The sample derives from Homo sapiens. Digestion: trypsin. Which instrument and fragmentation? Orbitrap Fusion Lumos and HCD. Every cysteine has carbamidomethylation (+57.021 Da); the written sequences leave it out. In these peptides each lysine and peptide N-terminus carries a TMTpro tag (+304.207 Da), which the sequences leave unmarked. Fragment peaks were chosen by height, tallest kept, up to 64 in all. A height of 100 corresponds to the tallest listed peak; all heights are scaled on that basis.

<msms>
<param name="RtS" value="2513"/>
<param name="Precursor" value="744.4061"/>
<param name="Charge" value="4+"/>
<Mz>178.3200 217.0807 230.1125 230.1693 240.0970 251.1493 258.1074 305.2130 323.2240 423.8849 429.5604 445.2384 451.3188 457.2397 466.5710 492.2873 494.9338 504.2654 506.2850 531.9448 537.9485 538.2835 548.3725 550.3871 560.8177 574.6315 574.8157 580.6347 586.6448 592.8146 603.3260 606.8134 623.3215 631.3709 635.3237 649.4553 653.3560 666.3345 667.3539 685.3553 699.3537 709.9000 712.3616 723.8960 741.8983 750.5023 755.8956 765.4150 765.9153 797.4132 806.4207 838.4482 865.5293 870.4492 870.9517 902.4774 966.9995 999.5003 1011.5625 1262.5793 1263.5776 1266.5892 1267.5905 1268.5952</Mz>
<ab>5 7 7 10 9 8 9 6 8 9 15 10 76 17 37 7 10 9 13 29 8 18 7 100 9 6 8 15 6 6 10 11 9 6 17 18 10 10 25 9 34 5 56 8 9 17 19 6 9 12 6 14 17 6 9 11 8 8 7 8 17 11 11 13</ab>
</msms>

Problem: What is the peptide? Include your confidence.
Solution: RGAGM(+15.99)PGQHGQITQQELDTVVK - confident, 99%

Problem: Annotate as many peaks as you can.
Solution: 217.0807 (int(DT)), 230.1125 (int(TQ)), 240.0970 (int(QE-H2O)), 258.1074 (int(QE)), 305.2130 (cleaved tag), 423.8849 (b10(3+)), 451.3188 (y1), 466.5710 (b11(3+)), 504.2654 (b12(3+)), 537.9485 (b13(3+)), 538.2835 (b8(2+)), 550.3871 (y2), 580.6347 (b14(3+)), 606.8134 (b9(2+)), 623.3215 (b15(3+)), 635.3237 (b10(2+)), 649.4553 (y3), 666.3345 (b16(3+)), 699.3537 (b11(2+)), 750.5023 (y4), 755.8956 (b12(2+)), 797.4132 (b13-H2O(2+)), 806.4207 (b13(2+)), 865.5293 (y5), 870.4492 (b14(2+)), 870.9517 (b14(2+) isotope), 1011.5625 (b8-CH4SO)

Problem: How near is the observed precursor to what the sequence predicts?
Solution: That is an error of +0.1 ppm, since the calculated m/z is 744.4061.

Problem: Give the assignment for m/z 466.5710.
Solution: m/z 466.5710, ion b11(3+), the first 11 residues (RGAGMPGQHGQ), charge 3+.

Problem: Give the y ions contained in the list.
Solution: y1, y2, y3, y4 and y5.

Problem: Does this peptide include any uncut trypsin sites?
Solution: 1: after R1.